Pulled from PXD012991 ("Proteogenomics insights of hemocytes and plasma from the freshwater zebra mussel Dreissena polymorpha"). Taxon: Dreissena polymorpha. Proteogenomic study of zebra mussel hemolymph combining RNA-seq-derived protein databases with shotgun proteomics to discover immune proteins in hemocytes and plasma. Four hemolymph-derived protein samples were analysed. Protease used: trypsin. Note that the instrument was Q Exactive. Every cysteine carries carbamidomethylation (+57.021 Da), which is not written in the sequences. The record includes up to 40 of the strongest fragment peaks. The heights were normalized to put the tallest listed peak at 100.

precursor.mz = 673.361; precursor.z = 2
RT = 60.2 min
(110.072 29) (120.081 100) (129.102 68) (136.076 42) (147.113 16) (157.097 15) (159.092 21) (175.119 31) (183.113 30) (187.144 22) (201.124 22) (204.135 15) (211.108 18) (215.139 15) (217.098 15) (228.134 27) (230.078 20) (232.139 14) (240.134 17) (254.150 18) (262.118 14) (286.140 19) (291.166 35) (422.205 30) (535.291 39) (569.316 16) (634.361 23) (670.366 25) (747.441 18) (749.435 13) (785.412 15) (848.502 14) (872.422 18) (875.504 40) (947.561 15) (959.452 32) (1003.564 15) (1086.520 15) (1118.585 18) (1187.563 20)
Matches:
#1 LNDGAGAIVLMSGK (prob. 99%)
Molecular formula: C57H100N16O19S | Explained intensity: 37% | Cleavages seen: 10 of 13 | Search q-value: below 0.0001
Explained peaks: 147.113 (y1); 204.135 (y2); 291.166 (y3); 422.205 (y4); 535.291 (y5); 634.361 (y6); 747.441 (y7); 875.504 (y9); 1003.564 (y11); 1118.585 (y12); 228.134 (b2); 129.102 (y1-H2O); 211.108 (b2-NH3)